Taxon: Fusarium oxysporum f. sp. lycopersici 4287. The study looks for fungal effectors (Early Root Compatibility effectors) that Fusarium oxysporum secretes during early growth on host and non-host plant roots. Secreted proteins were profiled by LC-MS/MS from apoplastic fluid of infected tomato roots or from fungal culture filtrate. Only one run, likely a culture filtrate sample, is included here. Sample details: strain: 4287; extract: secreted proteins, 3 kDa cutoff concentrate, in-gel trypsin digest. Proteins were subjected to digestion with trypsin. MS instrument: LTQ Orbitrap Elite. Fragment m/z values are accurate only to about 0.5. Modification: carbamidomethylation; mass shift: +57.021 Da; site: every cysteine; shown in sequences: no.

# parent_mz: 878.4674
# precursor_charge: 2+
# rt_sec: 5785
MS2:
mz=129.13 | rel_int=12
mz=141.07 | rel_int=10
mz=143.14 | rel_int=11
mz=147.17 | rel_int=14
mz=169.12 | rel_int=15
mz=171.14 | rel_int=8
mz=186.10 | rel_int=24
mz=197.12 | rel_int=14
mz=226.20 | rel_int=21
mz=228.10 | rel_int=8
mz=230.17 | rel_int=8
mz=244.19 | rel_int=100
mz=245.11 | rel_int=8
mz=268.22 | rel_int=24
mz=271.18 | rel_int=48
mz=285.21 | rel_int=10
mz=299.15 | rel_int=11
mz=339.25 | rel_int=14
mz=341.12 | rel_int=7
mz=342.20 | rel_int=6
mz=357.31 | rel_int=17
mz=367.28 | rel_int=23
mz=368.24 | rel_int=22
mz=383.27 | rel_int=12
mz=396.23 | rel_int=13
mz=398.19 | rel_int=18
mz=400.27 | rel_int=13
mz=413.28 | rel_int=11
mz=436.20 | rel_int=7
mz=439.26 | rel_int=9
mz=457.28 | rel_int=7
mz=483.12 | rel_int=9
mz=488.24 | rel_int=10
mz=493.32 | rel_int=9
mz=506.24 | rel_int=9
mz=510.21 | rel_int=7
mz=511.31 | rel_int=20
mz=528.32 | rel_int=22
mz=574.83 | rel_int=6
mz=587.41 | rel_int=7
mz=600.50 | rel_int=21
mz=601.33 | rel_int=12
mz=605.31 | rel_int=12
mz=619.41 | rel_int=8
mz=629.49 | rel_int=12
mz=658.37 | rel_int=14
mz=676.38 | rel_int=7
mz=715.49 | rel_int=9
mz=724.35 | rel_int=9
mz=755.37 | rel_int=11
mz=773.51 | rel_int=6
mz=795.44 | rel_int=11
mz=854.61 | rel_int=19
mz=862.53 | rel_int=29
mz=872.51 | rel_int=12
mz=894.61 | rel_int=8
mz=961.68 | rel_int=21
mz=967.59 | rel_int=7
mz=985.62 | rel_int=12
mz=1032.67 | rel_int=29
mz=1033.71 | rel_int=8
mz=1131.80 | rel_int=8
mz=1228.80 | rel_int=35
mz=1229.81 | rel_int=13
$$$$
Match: AGGLNDPVAVFDGSVIPK - confident, 99%
Molecular formula: C79H126N20O25 | Theoretical neutral mass: 1754.9203 Da | Protein: Beta-fructofuranosidase (FOXG_03211, A0A0J9UI82) | Residues: 104-121 | Protein's organism: Fusarium oxysporum | Measured neutral mass: 1754.920 Da | Order taken from the database: A1-G2, G13-V15
Interpreted peaks: [(129.13, "b2"), (147.17, "y1"), (186.10, "b3"), (226.20, "y2-18"), (244.19, "y2"), (271.18, "a4"), (299.15, "b4"), (339.25, "y3-18"), (357.31, "y3"), (396.23, "b5-17"), (413.28, "b5"), (510.21, "b6-18"), (511.31, "b6-17"), (528.32, "b6"), (600.50, "y6"), (715.49, "y7"), (724.35, "b8"), (795.44, "b9"), (862.53, "y8"), (894.61, "b10"), (961.68, "y9"), (1032.67, "y10"), (1033.71, "y10 isotope"), (1131.80, "y11"), (1228.80, "y12"), (1229.81, "y12 isotope")]